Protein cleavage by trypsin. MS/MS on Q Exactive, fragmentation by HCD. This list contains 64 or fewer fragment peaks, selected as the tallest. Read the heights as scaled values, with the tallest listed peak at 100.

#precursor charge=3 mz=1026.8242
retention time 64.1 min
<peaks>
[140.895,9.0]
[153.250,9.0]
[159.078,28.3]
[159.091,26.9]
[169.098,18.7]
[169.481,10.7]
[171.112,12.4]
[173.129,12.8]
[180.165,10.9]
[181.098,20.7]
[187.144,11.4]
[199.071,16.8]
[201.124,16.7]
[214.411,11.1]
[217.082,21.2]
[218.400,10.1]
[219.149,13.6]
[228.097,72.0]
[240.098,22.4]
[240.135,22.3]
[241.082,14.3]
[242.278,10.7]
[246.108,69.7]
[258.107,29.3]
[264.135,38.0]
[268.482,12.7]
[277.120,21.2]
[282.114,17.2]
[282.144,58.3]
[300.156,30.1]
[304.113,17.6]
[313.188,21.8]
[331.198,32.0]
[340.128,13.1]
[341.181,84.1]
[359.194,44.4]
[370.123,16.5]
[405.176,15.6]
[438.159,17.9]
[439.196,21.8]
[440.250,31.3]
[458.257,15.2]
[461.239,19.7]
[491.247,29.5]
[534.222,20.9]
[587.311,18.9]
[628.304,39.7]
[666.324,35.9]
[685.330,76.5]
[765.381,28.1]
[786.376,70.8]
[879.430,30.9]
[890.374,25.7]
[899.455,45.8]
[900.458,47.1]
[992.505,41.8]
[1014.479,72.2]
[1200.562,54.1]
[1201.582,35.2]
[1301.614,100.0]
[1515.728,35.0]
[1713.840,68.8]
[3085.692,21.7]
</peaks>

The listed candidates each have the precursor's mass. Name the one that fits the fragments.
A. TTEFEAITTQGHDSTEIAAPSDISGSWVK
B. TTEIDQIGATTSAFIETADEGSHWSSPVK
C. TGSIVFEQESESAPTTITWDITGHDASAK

C. Per candidate, the matched b and y ions number 0 for A, 0 for B and 14 for C.

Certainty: 99%
Peak annotations: b2 = 159.078, imm W = 159.091, int AP = 169.098, int ES-H2O = 199.071, y2-NH3 = 201.124, int ES = 217.082, b3-H2O = 228.097, int EQ-H2O = 240.098, b3 = 246.108, int EQ = 258.107, int FE = 277.120, int PTT-H2O = 282.144, int PTT = 300.156, int SES = 304.113, a4 = 331.198, b4-H2O = 341.181, b4 = 359.194, int FEQ = 405.176, b5-H2O = 440.250, b5 = 458.257, y5 = 491.247, int FEQE = 534.222, b6-H2O = 587.311, y6 = 628.304, y7 = 685.330, y8 = 786.376, y9 = 899.455, y9 13C = 900.458, y10 = 1014.479, y11 = 1200.562, y12 = 1301.614, y14 = 1515.728, y16 = 1713.840